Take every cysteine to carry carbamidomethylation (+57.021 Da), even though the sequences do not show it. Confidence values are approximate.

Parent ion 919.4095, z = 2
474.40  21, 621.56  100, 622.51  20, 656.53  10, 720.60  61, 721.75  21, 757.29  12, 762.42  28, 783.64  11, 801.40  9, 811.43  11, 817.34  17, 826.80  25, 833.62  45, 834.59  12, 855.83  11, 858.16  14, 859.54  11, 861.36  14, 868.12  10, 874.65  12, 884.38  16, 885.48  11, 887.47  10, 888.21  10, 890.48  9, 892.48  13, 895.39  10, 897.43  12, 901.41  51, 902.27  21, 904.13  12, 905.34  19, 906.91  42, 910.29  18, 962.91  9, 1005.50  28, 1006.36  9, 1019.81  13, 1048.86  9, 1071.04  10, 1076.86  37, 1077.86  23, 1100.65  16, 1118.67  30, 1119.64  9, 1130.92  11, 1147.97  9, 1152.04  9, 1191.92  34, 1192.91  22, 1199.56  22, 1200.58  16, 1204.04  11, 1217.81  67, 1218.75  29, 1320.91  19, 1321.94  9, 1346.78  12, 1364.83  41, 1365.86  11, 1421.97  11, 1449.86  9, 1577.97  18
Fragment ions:
474.40	y5
621.56	y6
622.51	y6 13C
720.60	y7
721.75	y7 13C
762.42	b7
801.40	b8-18
826.80	y16^2
833.62	y8
834.59	y8 13C
962.91	y9
1005.50	b10
1006.36	b10 13C
1019.81	y10
1076.86	y11
1077.86	y11 13C
1100.65	b11-18
1118.67	b11
1119.64	b11 13C
1191.92	y12
1192.91	y12 13C
1217.81	b12
1218.75	b12 13C
1320.91	y13
1321.94	y13 13C
1346.78	b13-18
1364.83	b13
1365.86	b13 13C
1421.97	b14
1449.86	y14
1577.97	b16
Rank 1: DASDEEDGGEIVFGGVNK (99%)
PTMs: none; Error: +1.7 ppm; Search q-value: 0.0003

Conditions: Taxon: Selaginella moellendorffii. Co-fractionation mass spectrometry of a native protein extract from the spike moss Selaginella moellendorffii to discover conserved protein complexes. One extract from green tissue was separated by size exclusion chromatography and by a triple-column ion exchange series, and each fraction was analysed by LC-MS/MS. Sample conditions: run type: fraction series; material: green tissue; extract: native protein extract, size exclusion chromatography; fraction: SEC fraction 30. Peptides were generated by digestion with trypsin. Data were collected on Orbitrap Fusion Lumos. Fragment masses are of low resolution, good to about 0.5 m/z.